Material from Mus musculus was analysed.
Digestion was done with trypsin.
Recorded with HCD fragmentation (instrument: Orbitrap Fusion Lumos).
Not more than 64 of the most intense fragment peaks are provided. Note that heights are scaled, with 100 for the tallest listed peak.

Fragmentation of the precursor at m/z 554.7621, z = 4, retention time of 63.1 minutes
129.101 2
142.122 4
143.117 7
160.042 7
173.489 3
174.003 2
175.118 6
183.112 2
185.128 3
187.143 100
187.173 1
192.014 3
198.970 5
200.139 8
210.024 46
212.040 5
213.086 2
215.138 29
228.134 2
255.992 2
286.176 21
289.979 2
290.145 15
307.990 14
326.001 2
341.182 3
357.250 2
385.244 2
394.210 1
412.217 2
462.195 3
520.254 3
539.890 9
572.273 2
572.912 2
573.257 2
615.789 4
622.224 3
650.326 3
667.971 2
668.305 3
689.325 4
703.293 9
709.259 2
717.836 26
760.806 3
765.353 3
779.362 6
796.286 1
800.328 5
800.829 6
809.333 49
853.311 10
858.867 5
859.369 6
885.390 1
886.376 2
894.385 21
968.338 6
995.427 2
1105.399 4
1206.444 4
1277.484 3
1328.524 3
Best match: TITIAVPDKATHDGSSC[Carbamidomethyl]GDDR [0.99]
Monoisotopic mass: 2215.0175 Da
Cleavages seen: 17 of 20
From protein: Lysosome-associated membrane glycoprotein 2 (Lamp2, P17047)
Position in protein: 59-79
Measured neutral mass: 2215.019 Da
Order taken from the database: T1-I2, T3-I4, G18-D19
Annotation:
129.101 2 ?
142.122 4 ?
143.117 7 ?
160.042 7 ?
173.489 3 ?
174.003 2 ?
175.118 6 y1
183.112 2 ?
185.128 3 int IA
187.143 100 a2
187.173 1 ?
192.014 3 ?
198.970 5 ?
200.139 8 int KA
210.024 46 ?
212.040 5 ?
213.086 2 int PD
215.138 29 b2
228.134 2 ?
255.992 2 ?
286.176 21 int TIA
289.979 2 ?
290.145 15 y2
307.990 14 ?
326.001 2 ?
341.182 3 int PDK
357.250 2 ?
385.244 2 int TIAV
394.210 1 ?
412.217 2 int PDKA
462.195 3 y4
520.254 3 ?
539.890 9 y15+++
572.273 2 ?
572.912 2 y16+++
573.257 2 ?
615.789 4 ?
622.224 3 y5
650.326 3 int PDKATH
667.971 2 y19+++
668.305 3 y19+++ iso1
689.325 4 ?
703.293 9 y13++
709.259 2 y6
717.836 26 ?
760.806 3 y14++
765.353 3 ?
779.362 6 ?
796.286 1 y7
800.328 5 y15-H2O++
800.829 6 y15-H2O++ iso1
809.333 49 y15++
853.311 10 y8
858.867 5 y16++
859.369 6 y16++ iso1
885.390 1 ?
886.376 2 ?
894.385 21 y17++
968.338 6 y9
995.427 2 ?
1105.399 4 y10
1206.444 4 y11
1277.484 3 y12
1328.524 3 ?